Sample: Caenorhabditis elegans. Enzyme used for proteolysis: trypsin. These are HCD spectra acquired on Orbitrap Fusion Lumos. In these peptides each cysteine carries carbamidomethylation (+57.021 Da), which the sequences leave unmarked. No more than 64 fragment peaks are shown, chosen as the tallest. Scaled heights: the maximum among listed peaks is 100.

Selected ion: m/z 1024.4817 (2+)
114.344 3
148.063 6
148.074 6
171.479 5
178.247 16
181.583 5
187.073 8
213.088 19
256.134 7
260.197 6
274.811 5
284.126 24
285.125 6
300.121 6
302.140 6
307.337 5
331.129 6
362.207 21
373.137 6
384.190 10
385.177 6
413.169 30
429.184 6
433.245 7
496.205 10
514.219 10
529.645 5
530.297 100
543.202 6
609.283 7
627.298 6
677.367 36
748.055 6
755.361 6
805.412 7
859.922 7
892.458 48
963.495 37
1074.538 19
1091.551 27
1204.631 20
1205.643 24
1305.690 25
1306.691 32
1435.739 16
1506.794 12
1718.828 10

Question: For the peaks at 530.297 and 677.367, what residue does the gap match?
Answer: Taking the difference yields 147.070, in agreement with phenylalanine (F), residue mass 147.068.

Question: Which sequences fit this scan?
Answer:
- ADGSPDAETLQASQFPASGAK: 99%

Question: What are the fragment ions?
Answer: y6 = 530.297 | y9 = 892.458 | y10 = 963.495 | y7 = 677.367 | y13 isotope = 1306.691 | PDAE internal = 413.169 | y11 = 1091.551 | y13 = 1305.690 | y12 isotope = 1205.643 | PDA internal = 284.126 | y4 = 362.207 | y12 = 1204.631 | PD internal = 213.088 | y11-NH3 = 1074.538 | PDAET internal = 514.219 | PASGA internal = 384.190 | b2 = 187.073 | y5 = 433.245 | SPD internal = 300.121 | b6 = 543.202 | b4 = 331.129

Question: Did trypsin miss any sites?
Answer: No missed sites.

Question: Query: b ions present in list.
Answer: b2, b4 and b6.

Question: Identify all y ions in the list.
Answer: y4, y5, y6, y7, y9, y10, y11, y12 and y13.